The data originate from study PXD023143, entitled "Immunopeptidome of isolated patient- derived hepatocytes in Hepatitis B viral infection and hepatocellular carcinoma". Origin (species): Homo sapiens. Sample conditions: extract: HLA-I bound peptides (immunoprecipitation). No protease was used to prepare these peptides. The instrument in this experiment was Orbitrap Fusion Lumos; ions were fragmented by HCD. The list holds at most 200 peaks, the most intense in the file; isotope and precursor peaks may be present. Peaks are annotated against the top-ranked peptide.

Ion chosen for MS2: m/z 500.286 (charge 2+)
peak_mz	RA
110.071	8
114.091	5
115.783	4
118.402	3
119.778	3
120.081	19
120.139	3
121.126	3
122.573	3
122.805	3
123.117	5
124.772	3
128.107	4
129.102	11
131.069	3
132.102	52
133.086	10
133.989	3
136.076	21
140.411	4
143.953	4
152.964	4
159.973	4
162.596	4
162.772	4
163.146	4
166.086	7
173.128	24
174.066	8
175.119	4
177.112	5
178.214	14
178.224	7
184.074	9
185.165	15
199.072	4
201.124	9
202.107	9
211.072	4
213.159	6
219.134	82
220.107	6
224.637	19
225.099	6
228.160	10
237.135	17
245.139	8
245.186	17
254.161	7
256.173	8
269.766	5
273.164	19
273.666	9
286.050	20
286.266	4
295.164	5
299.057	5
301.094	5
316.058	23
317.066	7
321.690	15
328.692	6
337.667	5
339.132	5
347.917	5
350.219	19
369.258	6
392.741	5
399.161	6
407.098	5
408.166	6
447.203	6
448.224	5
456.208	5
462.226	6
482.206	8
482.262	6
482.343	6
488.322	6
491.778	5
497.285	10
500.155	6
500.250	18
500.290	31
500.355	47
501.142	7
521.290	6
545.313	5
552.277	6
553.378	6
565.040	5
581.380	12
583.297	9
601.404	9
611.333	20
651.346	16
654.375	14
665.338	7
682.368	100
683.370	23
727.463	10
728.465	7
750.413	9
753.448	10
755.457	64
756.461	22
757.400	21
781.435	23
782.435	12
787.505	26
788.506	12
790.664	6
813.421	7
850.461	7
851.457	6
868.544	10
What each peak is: 132.102 y1; 219.134 y2; 237.135 b2; 350.219 b3; 497.285 b4; 611.333 b5; 682.368 b6; 781.435 b7; 114.091 y1-H2O; 201.124 y2-H2O; 665.338 b6-NH3; 850.461 b8-H2O; 654.375 a6; 110.071 imm(H); 120.081 imm(F); 683.370 b6 13C; 782.435 b7 13C; 851.457 b8-H2O 13C
Candidates, best first:
* VHIFNAVSL (confidence 99%)
PTMs: none
Chemical formula: C47H74N12O12
Calculated monoisotopic mass: 998.5549 Da
Explained intensity: 32%
Bond coverage: 7 of 8
From protein: Kelch domain-containing protein 3 (KLHDC3, Q9BQ90)
Residues: 46-54
Organism: Homo sapiens
Measured neutral mass: 998.557 Da
Order not shown by the fragments: V1-H2